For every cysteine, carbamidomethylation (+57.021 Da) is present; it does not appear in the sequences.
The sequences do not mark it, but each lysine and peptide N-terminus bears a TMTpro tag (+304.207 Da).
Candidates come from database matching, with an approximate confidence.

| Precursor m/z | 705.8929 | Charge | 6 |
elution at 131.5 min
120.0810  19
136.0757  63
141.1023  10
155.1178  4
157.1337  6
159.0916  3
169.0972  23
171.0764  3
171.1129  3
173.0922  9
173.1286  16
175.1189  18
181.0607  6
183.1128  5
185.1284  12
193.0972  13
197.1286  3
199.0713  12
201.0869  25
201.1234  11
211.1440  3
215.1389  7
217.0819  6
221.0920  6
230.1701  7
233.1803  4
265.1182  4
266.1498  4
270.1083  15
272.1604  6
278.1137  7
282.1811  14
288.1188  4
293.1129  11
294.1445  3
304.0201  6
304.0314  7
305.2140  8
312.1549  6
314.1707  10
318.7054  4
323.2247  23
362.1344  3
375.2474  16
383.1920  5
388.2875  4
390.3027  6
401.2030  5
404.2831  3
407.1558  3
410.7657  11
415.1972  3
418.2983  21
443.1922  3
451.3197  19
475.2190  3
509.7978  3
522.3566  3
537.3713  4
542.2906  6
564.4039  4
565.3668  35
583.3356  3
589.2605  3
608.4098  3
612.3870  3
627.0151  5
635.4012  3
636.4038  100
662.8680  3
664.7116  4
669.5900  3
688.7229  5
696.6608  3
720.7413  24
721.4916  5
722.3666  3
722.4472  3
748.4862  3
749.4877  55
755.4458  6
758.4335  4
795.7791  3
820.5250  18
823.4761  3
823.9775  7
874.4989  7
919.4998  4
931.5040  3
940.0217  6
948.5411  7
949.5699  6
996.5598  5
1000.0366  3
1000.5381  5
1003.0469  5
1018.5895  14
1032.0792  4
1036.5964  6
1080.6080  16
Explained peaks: 136.0757 is immonium Y, 120.0810 is immonium F, 175.1189 is y1, 305.2140 is intact tag
Top hit: FKTLGTCGSHICAILVFYIPIAVSSLTHRFGR - very low
Measured neutral mass: 4229.314 Da

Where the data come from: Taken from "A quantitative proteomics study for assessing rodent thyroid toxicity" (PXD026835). The sample was taken from Rattus norvegicus. Sample details: strain: Wistar (RjHan:WI), male; material: liver; fraction: 2. Digestion enzyme: trypsin. The instrument was Q Exactive HF, and the fragmentation method was HCD.